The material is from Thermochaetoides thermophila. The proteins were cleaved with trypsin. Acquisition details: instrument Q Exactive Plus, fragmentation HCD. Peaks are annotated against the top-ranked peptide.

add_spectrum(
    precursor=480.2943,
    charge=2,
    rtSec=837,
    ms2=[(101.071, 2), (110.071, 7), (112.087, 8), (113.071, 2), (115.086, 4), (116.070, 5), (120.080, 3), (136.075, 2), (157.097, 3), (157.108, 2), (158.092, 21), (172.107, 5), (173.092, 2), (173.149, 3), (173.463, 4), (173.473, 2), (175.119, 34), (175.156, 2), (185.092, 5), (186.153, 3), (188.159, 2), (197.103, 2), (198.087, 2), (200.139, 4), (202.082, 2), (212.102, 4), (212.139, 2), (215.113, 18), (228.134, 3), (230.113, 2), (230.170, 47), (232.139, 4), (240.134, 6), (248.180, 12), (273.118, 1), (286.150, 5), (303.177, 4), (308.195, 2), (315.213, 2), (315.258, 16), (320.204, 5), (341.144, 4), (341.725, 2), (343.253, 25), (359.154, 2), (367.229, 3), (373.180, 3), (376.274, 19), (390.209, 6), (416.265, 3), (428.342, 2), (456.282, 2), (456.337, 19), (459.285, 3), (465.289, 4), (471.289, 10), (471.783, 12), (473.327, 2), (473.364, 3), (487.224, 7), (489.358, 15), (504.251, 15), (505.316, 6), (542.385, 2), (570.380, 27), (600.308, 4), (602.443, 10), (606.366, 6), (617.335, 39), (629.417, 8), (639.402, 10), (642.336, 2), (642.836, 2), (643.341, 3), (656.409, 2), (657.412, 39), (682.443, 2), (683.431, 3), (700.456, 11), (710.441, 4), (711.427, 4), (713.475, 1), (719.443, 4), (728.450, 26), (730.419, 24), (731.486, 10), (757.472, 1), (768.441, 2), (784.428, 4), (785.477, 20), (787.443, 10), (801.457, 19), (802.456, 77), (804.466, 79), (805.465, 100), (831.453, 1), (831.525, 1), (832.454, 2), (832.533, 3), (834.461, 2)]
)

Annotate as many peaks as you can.
230.170 whole tag, 657.412 b4, 617.335 y6, 175.119 y1, 570.380 b3, 728.450 b5, 343.253 b1, 158.092 y1-NH3, 785.477 b6, 456.337 b2, 215.113 y2-NH3, 315.258 a1, 504.251 y5, 471.783 prec-NH3 2+, 700.456 a5, 639.402 b4-H2O, 471.289 prec-H2O 2+, 629.417 a4, 112.087 immonium R-NH3, 487.224 y5-NH3, 390.209 y4, 286.150 y3-NH3, 710.441 b5-H2O, 232.139 y2, 303.177 y3, 600.308 y6-NH3, 711.427 b5-NH3, 373.180 y4-NH3, 542.385 a3, 428.342 a2, 157.108 y1-H2O, 768.441 b6-NH3, 273.118 internal NSA, 757.472 a6

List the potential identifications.
[TMT6plex]-LLNSAGR (confident, 99%)

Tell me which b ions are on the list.
b1, b2, b3, b4, b5 and b6.

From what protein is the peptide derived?
Ser/thr protein phosphatase family-like protein (CTHT_0008110, G0RZY9, Chaetomium thermophilum), residues 461 to 467.

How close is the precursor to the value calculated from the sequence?
We calculate m/z 480.2954, so the error is -2.3 ppm.

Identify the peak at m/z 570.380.
m/z 570.380 = b3; the first 3 residues (LLN), charge 1+.